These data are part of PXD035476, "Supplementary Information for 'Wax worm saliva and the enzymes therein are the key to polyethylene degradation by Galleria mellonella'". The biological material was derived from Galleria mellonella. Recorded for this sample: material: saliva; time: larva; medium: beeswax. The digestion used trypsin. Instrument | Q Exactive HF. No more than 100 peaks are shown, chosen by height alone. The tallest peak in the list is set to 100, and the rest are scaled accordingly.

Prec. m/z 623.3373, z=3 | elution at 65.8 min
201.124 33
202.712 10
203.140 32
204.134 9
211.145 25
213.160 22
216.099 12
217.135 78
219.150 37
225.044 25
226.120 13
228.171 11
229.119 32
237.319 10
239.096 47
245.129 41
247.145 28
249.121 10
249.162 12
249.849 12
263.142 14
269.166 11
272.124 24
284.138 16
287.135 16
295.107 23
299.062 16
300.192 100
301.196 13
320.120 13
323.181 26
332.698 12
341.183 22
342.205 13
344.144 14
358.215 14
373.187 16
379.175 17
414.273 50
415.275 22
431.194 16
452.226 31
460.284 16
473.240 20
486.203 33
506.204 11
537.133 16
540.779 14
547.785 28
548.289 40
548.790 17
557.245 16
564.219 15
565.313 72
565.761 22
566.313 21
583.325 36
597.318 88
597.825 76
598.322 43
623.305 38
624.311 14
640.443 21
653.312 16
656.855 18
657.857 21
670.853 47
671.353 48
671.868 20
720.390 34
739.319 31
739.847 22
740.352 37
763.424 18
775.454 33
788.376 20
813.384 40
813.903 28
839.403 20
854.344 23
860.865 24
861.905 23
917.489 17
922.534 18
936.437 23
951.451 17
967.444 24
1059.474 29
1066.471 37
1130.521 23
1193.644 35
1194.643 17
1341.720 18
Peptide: HK[+58.0055]EIPLFNGVFVEPAL
Conf.: unlikely, 35%
Observed mass: 1866.990 Da
Fragment matches: 300.19 -> y3 | 597.32 -> b10++ | 597.83 -> b10++ isotope | 671.35 -> b11++ isotope | 670.85 -> b11++ | 598.32 -> b10++ 2nd isotope | 548.29 -> b4-H2O | 1193.64 -> b10 | 720.39 -> b12++ | 203.14 -> y2 | 547.79 -> b9++ | 1194.64 -> b10 isotope | 301.20 -> y3 isotope